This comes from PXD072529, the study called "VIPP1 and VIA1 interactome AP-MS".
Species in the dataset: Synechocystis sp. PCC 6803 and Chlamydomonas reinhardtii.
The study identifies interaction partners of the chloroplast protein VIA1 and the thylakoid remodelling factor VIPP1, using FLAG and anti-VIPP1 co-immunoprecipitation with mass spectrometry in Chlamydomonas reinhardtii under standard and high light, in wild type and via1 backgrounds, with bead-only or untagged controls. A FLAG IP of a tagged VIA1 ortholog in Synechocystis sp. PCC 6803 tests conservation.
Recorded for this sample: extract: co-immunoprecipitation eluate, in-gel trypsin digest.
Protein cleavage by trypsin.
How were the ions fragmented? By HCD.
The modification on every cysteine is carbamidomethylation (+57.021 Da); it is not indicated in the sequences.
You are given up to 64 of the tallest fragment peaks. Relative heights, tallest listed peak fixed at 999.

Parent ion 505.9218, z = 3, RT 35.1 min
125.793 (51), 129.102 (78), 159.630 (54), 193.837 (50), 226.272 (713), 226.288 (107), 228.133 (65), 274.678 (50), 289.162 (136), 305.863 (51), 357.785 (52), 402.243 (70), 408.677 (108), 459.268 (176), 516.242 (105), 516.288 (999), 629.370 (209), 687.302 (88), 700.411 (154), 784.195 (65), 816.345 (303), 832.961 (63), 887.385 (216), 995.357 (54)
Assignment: GGGKDTGGGEALGGLGGR - fairly high, 90%
Mods: none
Chemical formula: C60H102N22O24
Calculated mass: 1514.7437 Da
Matched intensity: 65%
Cleavages seen: 8 of 17
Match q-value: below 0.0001
Species: Chlamydomonas reinhardtii
Residues whose order the peaks leave open: G1-T6, G16-R18
What each peak is: 516.288 = y6+, 816.345 = b10+, 887.385 = b11+, 629.370 = y7+, 459.268 = y5+, 700.411 = y8+, 289.162 = y3+, 408.677 = b10++, 516.242 = b6+, 687.302 = b9+, 402.243 = y4+, 228.133 = int. LGG